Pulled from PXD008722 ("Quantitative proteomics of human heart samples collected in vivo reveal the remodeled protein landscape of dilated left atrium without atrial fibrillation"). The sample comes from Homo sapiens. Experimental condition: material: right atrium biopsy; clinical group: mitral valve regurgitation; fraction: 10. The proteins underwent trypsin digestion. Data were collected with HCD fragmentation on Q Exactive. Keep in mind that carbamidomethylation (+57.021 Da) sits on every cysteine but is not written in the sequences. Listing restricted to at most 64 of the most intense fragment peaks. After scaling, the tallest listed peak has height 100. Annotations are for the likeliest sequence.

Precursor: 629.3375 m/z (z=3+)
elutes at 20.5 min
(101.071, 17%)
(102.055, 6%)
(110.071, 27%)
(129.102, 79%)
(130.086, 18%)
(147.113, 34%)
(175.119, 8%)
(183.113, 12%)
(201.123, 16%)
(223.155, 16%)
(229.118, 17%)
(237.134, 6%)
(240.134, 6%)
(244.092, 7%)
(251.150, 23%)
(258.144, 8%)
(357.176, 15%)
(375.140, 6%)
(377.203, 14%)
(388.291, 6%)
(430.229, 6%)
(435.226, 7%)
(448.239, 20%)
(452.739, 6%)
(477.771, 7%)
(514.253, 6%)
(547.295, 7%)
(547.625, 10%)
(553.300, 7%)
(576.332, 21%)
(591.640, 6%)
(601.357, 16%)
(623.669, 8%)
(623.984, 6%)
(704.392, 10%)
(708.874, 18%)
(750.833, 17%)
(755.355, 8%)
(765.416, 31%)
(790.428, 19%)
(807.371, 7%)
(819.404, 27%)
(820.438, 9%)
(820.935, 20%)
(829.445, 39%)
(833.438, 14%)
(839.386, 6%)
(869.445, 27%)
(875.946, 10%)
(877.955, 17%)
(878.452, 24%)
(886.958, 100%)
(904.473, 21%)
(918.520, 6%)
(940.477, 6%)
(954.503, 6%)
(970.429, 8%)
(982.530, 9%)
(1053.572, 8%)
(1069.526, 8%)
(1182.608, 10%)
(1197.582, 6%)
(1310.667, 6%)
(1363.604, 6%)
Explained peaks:
y1 +K: 147.113
y3 +TE: 377.203
y4 +A: 448.239
y5 +K: 576.332
y6 +Q: 704.392
y7 +E: 833.438
y8 +A: 904.473
y8^2+: 452.739
y12^2+: 708.874
y13^2+ +L: 765.416
y14^2+ +Q: 829.445
y14^3+: 553.300
y15^2+ +D: 886.958
y15^3+: 591.640
b2 +ID: 229.118
b3 +Q: 357.176
b7: 869.445
b7^2+: 435.226
b8 +L: 982.530
b9 +A: 1053.572
b10 +E: 1182.608
b11 +Q: 1310.667
y1-H2O: 129.102
y1-NH3: 130.086
y2-H2O: 258.144
y4-H2O: 430.229
y14-H2O^2+: 820.438
y14-NH3^2+: 820.935
y15-H2O^2+: 877.955
y15-NH3^2+: 878.452
a2: 201.123
internal DQ: 244.092
imm. Q: 101.071
imm. E: 102.055
Peptide: IDQLNRELAEQKATEK
Posterior probability: 0.99
PTMs: none
Calculated mass: 1884.9905 Da
Intensity explained: 68%
Bonds covered: 12 of 15
Protein: MICOS complex subunit MIC60 (IMMT, Q16891)
Taxon: Homo sapiens
Order not fixed by the main ion series: N5-E7, T14-E15